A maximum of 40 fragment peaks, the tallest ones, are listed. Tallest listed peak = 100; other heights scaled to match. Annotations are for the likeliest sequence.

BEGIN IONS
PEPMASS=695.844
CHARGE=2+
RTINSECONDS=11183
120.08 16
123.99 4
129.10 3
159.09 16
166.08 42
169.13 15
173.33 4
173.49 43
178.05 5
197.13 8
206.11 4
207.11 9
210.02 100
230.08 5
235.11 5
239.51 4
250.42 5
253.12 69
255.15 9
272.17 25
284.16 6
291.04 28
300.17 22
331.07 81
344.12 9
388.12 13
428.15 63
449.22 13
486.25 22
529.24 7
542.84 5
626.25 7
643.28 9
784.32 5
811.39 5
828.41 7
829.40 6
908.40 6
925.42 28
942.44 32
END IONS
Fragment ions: 166.08: y1 | 253.12: y2 | 300.17: b2 | 486.25: b3 | 828.41: b6 | 942.44: b7 | 235.11: y2-H2O | 925.42: b7-NH3 | 272.17: a2 | 284.16: internal-PVS | 344.12: internal-NDN | 529.24: internal-WLND | 120.08: imm(F) | 159.09: imm(W)
Peptide: WLWLNDNPVSF
Probability: 99%
PTMs: none; Formula: C68H91N15O17; Calculated monoisotopic mass: 1389.6717 Da; Bonds covered: 6 of 10; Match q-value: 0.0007; Source protein: Macrophage mannose receptor 1 (Mrc1, Q61830); Taxon: Mus musculus; Residues whose order the peaks leave open: W1-L2, L4-D6, P8-V9

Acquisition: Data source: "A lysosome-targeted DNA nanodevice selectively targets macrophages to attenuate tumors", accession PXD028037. Biological source: Mus musculus. The protein sample was treated with trypsin for digestion. Run on Orbitrap Fusion Lumos, fragmented with HCD.